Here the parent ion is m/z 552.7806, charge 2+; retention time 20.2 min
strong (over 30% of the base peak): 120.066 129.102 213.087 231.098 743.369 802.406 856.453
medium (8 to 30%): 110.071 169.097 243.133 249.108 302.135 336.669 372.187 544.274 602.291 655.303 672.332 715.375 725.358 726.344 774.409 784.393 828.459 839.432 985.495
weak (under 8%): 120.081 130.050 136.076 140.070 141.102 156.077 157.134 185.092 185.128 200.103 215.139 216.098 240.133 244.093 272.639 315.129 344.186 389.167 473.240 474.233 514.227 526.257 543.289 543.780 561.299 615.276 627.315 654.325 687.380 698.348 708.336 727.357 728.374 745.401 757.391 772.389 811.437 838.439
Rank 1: KTNEAQAIET, 0.99
PTMs: none
Elemental formula: C45H77N13O19
Calculated mass: 1103.5459 Da
Precursor mass error: +0.7 ppm
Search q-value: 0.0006
Observed mass: 1103.547 Da
Stretches of unproven order: K1-E4
Peaks accounted for: 120.07 -> y1+; 249.11 -> y2+; 473.24 -> b4+; 544.27 -> b5+; 272.64 -> b5++; 672.33 -> b6+; 336.67 -> b6++; 743.37 -> b7+; 372.19 -> b7++; 856.45 -> b8+; 985.50 -> b9+; 231.10 -> y2-H2O+; 344.19 -> y3-H2O+; 526.26 -> b5-H2O+; 654.33 -> b6-H2O+; 655.30 -> b6-NH3+; 725.36 -> b7-H2O+; 726.34 -> b7-NH3+; 838.44 -> b8-H2O+; 839.43 -> b8-NH3+; 715.38 -> a7+; 828.46 -> a8+; 543.78 -> parent-H2O++; 157.13 -> int. AI-CO; 185.13 -> int. AI; 200.10 -> int. AQ; 215.14 -> int. IE-CO; 216.10 -> int. TN; 243.13 -> int. IE; 244.09 -> int. NE; 315.13 -> int. NEA

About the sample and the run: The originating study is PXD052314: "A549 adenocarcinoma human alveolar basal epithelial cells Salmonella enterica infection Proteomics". Organisms in this study: Escherichia coli and Homo sapiens. Experimental condition: strain: A549; material: cells. The spectra come from peptides that were not subjected to protease digestion. Peptides were fragmented with HCD and the spectra were recorded on Orbitrap Exploris 480.